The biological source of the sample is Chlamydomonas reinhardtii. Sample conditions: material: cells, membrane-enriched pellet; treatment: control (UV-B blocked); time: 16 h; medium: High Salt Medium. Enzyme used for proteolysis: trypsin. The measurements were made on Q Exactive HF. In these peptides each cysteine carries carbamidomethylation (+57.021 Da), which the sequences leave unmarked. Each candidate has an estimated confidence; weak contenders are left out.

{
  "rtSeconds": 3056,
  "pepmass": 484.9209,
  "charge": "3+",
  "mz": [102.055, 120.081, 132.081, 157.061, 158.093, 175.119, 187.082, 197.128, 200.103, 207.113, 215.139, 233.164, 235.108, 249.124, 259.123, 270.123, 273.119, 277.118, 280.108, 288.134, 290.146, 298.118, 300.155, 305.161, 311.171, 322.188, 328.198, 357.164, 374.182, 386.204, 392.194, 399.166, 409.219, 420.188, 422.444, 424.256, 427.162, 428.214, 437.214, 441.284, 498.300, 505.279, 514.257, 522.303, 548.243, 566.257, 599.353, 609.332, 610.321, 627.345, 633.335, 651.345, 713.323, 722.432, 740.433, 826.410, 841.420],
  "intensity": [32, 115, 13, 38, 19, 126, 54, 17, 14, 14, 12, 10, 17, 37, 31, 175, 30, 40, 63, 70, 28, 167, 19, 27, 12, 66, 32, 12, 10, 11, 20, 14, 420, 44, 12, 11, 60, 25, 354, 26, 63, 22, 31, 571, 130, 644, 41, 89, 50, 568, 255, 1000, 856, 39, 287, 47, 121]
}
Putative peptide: KAQLGEIFEFDR
Chance of being right: 99%
Modified residues: none
Mass error: -0.0 ppm
Explained intensity: 53%
Cleavages seen: 9 of 11
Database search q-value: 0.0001
Protein match: Photosystem II CP47 reaction center protein (psbB, P37255)
Protein positions: 423-434
Order taken from the database: K1-Q3
What each peak is: 102.06 immonium E, 120.08 immonium F, 158.09 y1-NH3, 175.12 y1, 200.10 int AQ, 249.12 int FE-CO, 273.12 y2-NH3, 277.12 int FE, 290.15 y2, 300.16 int LGE, 311.17 b3-NH3, 328.20 b3, 357.16 y5^2, 420.19 y3-NH3, 424.26 b4-NH3, 428.21 int QLGE, 437.21 y3, 441.28 b4, 498.30 b5, 548.24 y4-H2O, 566.26 y4, 599.35 a6, 609.33 b6-H2O, 610.32 b6-NH3, 627.35 b6, 713.32 y5, 740.43 b7, 826.41 y6